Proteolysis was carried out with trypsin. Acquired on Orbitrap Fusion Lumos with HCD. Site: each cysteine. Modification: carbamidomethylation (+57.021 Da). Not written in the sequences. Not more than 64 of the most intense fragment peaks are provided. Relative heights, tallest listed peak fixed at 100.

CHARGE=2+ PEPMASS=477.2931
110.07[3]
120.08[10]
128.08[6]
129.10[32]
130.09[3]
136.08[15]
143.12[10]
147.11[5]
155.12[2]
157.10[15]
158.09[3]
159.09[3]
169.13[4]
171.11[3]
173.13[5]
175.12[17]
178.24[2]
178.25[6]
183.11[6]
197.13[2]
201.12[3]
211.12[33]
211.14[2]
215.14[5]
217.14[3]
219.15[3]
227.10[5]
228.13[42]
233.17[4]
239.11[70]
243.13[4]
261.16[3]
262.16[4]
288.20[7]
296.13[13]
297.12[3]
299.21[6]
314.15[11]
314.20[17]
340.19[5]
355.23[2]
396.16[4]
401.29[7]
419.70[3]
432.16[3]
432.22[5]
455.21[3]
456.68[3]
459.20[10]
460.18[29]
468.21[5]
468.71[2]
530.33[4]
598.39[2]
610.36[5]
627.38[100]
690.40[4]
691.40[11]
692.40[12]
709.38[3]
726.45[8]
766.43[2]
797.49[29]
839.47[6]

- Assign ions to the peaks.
  175.12 [y1 +R] | 288.20 [y2 +I] | 401.29 [y3 +I] | 530.33 [y4 +E] | 627.38 [y5 +P] | 314.20 [y5++] | 726.45 [y6 +V] | 797.49 [y7 +A] | 157.10 [b2 +GV] | 228.13 [b3 +A] | 158.09 [y1-NH3] | 610.36 [y5-NH3] | 129.10 [a2] | 143.12 [internal-VA-CO] | 169.13 [internal-VP-CO] | 171.11 [internal-VA] | 197.13 [internal-VP] | 215.14 [internal-EI-CO] | 227.10 [internal-PE] | 243.13 [internal-EI] | 340.19 [internal-PEI]

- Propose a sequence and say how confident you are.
  GVAVPEIIR (near certain, 99%)

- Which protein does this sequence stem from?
  Histidinol-phosphate aminotransferase (hisC, Q2RL44), residues 260 to 268; it is shared, with other genes numbering 1.

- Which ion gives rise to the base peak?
  That peak, m/z 627.38, is y5: the last 5 residues (PEIIR), charge 1+.